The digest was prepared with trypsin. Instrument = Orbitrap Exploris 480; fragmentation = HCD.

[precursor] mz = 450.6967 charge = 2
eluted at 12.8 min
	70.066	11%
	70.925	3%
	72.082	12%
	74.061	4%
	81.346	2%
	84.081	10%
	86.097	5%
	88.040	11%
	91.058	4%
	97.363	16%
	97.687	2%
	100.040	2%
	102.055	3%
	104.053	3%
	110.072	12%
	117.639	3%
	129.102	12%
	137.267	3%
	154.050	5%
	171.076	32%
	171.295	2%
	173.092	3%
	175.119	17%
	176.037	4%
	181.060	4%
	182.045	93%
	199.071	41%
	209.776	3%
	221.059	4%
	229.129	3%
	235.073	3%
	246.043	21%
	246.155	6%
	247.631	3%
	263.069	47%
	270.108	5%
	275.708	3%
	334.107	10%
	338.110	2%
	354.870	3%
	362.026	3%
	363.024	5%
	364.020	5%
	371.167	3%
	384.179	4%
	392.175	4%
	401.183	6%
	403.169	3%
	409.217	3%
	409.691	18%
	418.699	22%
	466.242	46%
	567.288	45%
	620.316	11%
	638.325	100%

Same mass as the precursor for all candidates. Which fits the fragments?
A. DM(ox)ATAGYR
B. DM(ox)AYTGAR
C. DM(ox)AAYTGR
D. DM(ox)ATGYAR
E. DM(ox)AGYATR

Pick D, DM(ox)ATGYAR.

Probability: 99%
Peak labels: imm(T) 74.061, a1 88.040, imm(M) 104.053, AT internal 173.092, y1 175.119, b2-CH4SO 199.071, y2-NH3 229.129, a2 235.073, y2 246.155, b2 263.069, b3-CH4SO 270.108, b3 334.107, y7-H2O++ 384.179, y3 409.217, parent-CH4SO++ 418.699, y4 466.242, y5 567.288, y6-H2O 620.316, y6 638.325